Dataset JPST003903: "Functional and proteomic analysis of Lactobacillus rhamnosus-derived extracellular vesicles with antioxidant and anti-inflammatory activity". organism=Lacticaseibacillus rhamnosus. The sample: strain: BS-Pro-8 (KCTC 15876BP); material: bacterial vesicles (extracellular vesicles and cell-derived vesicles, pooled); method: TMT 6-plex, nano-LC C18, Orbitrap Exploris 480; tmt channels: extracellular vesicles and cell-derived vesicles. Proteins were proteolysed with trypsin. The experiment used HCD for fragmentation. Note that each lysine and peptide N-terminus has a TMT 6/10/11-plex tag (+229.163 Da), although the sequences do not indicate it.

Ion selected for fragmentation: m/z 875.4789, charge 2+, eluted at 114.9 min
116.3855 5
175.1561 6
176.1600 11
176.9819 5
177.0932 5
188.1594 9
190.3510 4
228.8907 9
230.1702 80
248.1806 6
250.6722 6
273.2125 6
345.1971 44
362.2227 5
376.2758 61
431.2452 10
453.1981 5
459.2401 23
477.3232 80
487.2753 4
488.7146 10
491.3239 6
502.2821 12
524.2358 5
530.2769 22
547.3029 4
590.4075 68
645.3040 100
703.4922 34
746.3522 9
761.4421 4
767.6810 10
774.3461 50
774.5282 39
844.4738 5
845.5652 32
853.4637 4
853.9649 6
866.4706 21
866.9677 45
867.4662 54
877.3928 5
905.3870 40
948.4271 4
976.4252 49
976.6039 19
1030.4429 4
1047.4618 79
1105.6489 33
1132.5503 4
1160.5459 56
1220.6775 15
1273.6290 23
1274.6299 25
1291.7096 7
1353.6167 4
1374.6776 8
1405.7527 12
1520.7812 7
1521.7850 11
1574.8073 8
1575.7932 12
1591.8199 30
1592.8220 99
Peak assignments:
376.2758 → y1 +K
477.3232 → y2 +T
590.4075 → y3 +I
703.4922 → y4 +I
774.5282 → y5 +A
845.5652 → y6 +A
976.6039 → y7 +M
1105.6489 → y8 +E
1220.6775 → y9 +D
1291.7096 → y10 +A
1405.7527 → y11 +N
345.1971 → b1 +D
459.2401 → b2 +N
530.2769 → b3 +A
645.3040 → b4 +D
774.3461 → b5 +E
905.3870 → b6 +M
976.4252 → b7 +A
1047.4618 → b8 +A
1160.5459 → b9 +I
1273.6290 → b10 +I
1374.6776 → b11 +T
1030.4429 → b8-NH3
431.2452 → a2
502.2821 → a3
746.3522 → a5
877.3928 → a6
948.4271 → a7
1132.5503 → a9
866.4706 → precursor-H2O++
866.9677 → precursor-NH3++
230.1702 → intact tag
867.4662 → precursor-NH3++ isotope
1274.6299 → b10 isotope
Assignment: DNADEMAAIITK (99%)
Modifications: only the fixed ones
Calculated mass: 1748.9384 Da
Intensity explained: 79%
Backbone bonds with an ion: 11 of 11
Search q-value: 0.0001
Order taken from the database: none